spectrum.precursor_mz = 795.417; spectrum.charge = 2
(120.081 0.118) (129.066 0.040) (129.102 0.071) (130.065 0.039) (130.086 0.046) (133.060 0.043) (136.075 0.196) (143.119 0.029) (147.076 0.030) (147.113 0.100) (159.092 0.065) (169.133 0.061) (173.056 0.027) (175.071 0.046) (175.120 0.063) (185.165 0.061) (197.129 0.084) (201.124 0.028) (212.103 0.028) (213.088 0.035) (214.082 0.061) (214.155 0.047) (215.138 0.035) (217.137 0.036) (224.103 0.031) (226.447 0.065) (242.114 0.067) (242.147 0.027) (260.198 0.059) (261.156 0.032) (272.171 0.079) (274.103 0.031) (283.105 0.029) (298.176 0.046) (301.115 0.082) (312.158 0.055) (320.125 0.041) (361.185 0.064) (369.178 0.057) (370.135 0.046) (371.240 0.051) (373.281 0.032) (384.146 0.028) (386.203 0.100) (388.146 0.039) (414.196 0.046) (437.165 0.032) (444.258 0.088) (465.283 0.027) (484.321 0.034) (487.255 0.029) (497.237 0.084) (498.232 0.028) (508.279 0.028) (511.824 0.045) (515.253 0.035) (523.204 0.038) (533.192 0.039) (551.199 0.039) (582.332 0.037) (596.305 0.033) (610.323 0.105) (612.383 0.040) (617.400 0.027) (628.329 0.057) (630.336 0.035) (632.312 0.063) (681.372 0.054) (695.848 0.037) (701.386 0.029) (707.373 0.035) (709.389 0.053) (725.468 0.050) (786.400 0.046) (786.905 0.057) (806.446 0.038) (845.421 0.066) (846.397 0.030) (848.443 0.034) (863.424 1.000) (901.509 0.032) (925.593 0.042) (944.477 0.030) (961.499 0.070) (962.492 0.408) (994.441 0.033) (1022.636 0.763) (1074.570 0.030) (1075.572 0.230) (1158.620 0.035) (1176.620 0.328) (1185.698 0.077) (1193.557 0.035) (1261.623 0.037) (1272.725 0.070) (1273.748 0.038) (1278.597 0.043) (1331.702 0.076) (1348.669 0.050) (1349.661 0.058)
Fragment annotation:
175.120  y1
361.185  y3
863.424  y7
962.492  y8
1075.572  y9
1176.620  y10
129.066  b2
301.115  b4
414.196  b5
515.253  b6
628.329  b7
845.421  y7-H2O
846.397  y7-NH3
944.477  y8-H2O
1158.620  y10-H2O
283.105  b4-H2O
497.237  b6-H2O
610.323  b7-H2O
709.389  b8-H2O
806.446  b9-H2O
386.203  a5
786.400  parent-H2O++
786.905  parent-NH3++
169.133  internal VP-CO
173.056  internal DG
197.129  internal VP
215.138  internal LT
136.075  Y immonium
Candidates:
- GADGLTLVPYLEGER [99%]
Elemental formula: C70H112N18O24
Monoisotopic mass: 1588.8097 Da
Bond coverage: 8 of 14
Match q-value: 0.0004
Precursor neutral mass: 1588.819 Da
Stretches of unproven order: G1-A2, D3-G4, P9-E12, G13-E14

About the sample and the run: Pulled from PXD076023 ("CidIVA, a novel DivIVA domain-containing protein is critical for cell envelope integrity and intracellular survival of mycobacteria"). Experimental condition: organism: Mycobacterium smegmatis; material: cell lysate immunoprecipitate; treatment: anti-FLAG pull-down; time: 12 h growth. Digested with trypsin. The mass spectrometer used was orbitrap, with HCD as the fragmentation method.